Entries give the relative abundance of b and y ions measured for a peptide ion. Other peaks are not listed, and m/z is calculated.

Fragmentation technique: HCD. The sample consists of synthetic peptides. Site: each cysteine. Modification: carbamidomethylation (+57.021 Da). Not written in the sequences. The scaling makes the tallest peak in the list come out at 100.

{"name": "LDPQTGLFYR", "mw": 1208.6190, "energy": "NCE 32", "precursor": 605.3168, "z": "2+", "peak_mz": [175.119, 229.118, 338.182, 442.735, 485.251, 491.261, 598.335, 655.356, 756.404, 884.462, 981.515], "RelativeIntensity": [7, 6, 5, 2, 13, 100, 5, 36, 94, 43, 58], "assignment": ["y1", "b2", "y2", "y7++", "y3", "y8++", "y4", "y5", "y6", "y7", "y8"]}

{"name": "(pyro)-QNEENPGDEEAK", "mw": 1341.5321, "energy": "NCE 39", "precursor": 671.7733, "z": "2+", "peak_mz": [147.113, 218.150, 226.082, 347.193, 355.125, 373.172, 476.235, 484.167, 591.262, 648.284, 745.336, 859.379], "RelativeIntensity": [19, 28, 46, 13, 39, 6, 19, 5, 11, 22, 100, 8], "assignment": ["y1", "y2", "b2", "y3", "b3", "y7++", "y4", "b4", "y5", "y6", "y7", "y8"]}

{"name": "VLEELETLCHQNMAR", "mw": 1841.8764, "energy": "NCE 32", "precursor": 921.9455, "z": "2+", "peak_mz": [175.119, 213.160, 246.156, 342.202, 377.197, 458.697, 471.245, 491.239, 515.240, 565.763, 584.329, 619.298, 630.285, 686.827, 751.348, 756.357, 814.419, 815.869, 872.411, 916.388, 1029.472, 1130.519, 1224.593, 1259.562, 1352.651, 1372.646, 1501.689, 1630.731, 1668.772], "RelativeIntensity": [24, 52, 10, 31, 9, 7, 36, 21, 4, 15, 9, 33, 10, 25, 18, 52, 5, 35, 19, 98, 63, 95, 4, 100, 5, 41, 30, 27, 4], "assignment": ["y1", "b2", "y2", "b3", "y3", "y7++", "b4", "y4", "y8++", "y9++", "b5", "y5", "y10++", "y11++", "y12++", "y6", "b7", "y13++", "y14++", "y7", "y8", "y9", "b10", "y10", "b11", "y11", "y12", "y13", "b14"]}

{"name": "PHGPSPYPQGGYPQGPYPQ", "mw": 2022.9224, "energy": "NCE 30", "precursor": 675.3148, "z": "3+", "peak_mz": [147.076, 235.119, 244.129, 287.143, 407.193, 417.201, 476.225, 481.230, 504.245, 509.741, 538.251, 561.267, 619.783, 668.309, 732.339, 736.341, 760.849, 786.378, 809.376, 890.908, 961.453, 1018.474, 1075.496, 1238.559, 1463.670, 1520.692], "RelativeIntensity": [17, 3, 100, 2, 2, 1, 4, 1, 2, 1, 4, 3, 4, 1, 3, 16, 9, 8, 2, 3, 2, 2, 4, 14, 2, 2], "assignment": ["y1", "b2", "y2", "b6++", "y3", "b8++", "b5", "b9++", "y4", "b10++", "b11++", "y5", "b12++", "b13++", "b14++", "b7", "b15++", "y7", "b16++", "b17++", "b9", "b10", "b11", "b12", "b14", "b15"]}

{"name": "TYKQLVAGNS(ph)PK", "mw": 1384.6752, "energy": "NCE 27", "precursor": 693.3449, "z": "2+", "peak_mz": [147.113, 244.166, 265.118, 393.213, 521.272, 561.289, 582.228, 634.356, 642.821, 653.265, 733.424, 752.334, 865.418, 993.477, 1121.571, 1142.524], "RelativeIntensity": [7, 32, 12, 13, 46, 100, 34, 18, 12, 71, 27, 59, 71, 21, 20, 7], "assignment": ["y1", "y2", "b2", "b3", "b4", "y10++", "y5", "b5", "y11++", "y6", "b6", "y7", "y8", "y9", "y10", "b10"]}

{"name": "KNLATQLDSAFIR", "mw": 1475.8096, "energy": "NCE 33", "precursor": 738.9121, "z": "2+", "peak_mz": [175.119, 243.145, 288.203, 356.229, 427.266, 435.271, 506.309, 528.314, 593.341, 656.373, 708.367, 769.457, 821.452, 884.484, 949.510, 1042.553, 1050.558, 1121.595, 1234.679, 1348.722], "RelativeIntensity": [59, 35, 14, 29, 24, 10, 10, 9, 100, 4, 48, 3, 48, 5, 43, 3, 86, 73, 39, 25], "assignment": ["y1", "b2", "y2", "b3", "b4", "y3", "y4", "b5", "y5", "b6", "y6", "b7", "y7", "b8", "y8", "b10", "y9", "y10", "y11", "y12"]}

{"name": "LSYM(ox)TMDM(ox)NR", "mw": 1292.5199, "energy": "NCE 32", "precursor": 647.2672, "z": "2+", "peak_mz": [175.119, 201.123, 289.162, 364.187, 436.197, 465.678, 511.222, 547.209, 551.224, 590.725, 682.265, 783.312, 930.348, 1093.411, 1180.443], "RelativeIntensity": [7, 17, 8, 9, 18, 14, 4, 13, 31, 1, 39, 100, 32, 11, 9], "assignment": ["y1", "b2", "y2", "b3", "y3", "y7++", "b4", "y8++", "y4", "y9++", "y5", "y6", "y7", "y8", "y9"]}

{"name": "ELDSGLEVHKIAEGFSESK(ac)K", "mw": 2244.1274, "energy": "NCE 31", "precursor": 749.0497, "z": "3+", "peak_mz": [147.113, 243.134, 317.218, 358.161, 404.250, 502.214, 533.293, 569.293, 620.325, 633.340, 701.870, 751.404, 767.393, 815.925, 824.415, 872.467, 900.978, 944.494, 953.457, 980.468, 1002.008, 1024.495, 1058.550, 1137.579, 1265.674, 1402.733], "RelativeIntensity": [15, 15, 19, 3, 34, 9, 11, 3, 26, 19, 39, 24, 14, 32, 53, 13, 37, 57, 32, 9, 100, 61, 4, 39, 23, 10], "assignment": ["y1", "b2", "y2", "b3", "y3", "b5", "y4", "y10++", "y5", "y11++", "y12++", "y13++", "y6", "y14++", "y7", "y15++", "y16++", "y17++", "y8", "b9", "y18++", "y9", "y19++", "y10", "y11", "y12"]}

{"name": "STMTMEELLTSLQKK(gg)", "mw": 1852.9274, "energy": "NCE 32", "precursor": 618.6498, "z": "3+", "peak_mz": [189.087, 261.156, 389.251, 409.740, 421.175, 517.309, 630.393, 717.425, 767.911, 810.301, 818.473, 923.385, 931.557, 1044.641, 1173.684, 1302.726], "RelativeIntensity": [43, 24, 46, 6, 7, 30, 33, 71, 10, 10, 100, 7, 39, 12, 11, 6], "assignment": ["b2", "y1", "y2", "y6++", "b4", "y3", "y4", "y5", "y12++", "b7", "y6", "b8", "y7", "y8", "y9", "y10"]}

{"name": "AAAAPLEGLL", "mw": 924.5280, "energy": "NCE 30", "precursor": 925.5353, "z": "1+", "peak_mz": [132.102, 143.081, 214.119, 245.186, 285.156, 302.207, 382.208, 431.250, 495.293, 544.334, 624.335, 641.387, 681.357, 712.424, 794.441], "RelativeIntensity": [2, 5, 35, 3, 19, 1, 12, 9, 9, 2, 11, 100, 14, 12, 10], "assignment": ["y1", "b2", "b3", "y2", "b4", "y3", "b5", "y4", "b6", "y5", "b7", "y6", "b8", "y7", "b9"]}

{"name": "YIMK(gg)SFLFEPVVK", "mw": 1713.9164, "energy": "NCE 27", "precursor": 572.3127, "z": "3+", "peak_mz": [147.113, 173.128, 221.655, 246.181, 277.155, 325.670, 359.710, 408.195, 416.252, 442.302, 442.720, 489.787, 499.262, 571.345, 572.797, 650.333, 654.372, 718.413, 719.892, 737.365, 776.434, 831.497, 884.433, 978.566, 997.518, 1065.598, 1144.586], "RelativeIntensity": [8, 1, 2, 7, 35, 2, 7, 2, 8, 47, 3, 1, 3, 24, 4, 4, 15, 100, 82, 4, 9, 35, 16, 11, 11, 24, 1], "assignment": ["y1", "y3++", "y4++", "y2", "b2", "b4++", "y6++", "b3", "y7++", "y4", "b6++", "y8++", "b7++", "y5", "b8++", "b4", "y10++", "y6", "y11++", "b5", "y12++", "y7", "b6", "y8", "b7", "y9", "b8"]}

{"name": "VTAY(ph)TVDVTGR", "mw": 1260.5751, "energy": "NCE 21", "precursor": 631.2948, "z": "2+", "peak_mz": [175.119, 201.123, 232.140, 272.160, 333.188, 432.257, 515.190, 531.237, 547.283, 581.761, 616.238, 646.352, 715.306, 747.400, 830.333, 929.402, 990.429, 1030.449, 1061.466, 1162.514], "RelativeIntensity": [2, 24, 9, 2, 26, 12, 16, 100, 24, 65, 5, 14, 7, 22, 9, 12, 25, 3, 49, 4], "assignment": ["y1", "b2", "y2", "b3", "y3", "y4", "b4", "y9++", "y5", "y10++", "b5", "y6", "b6", "y7", "b7", "b8", "y8", "b9", "y9", "y10"]}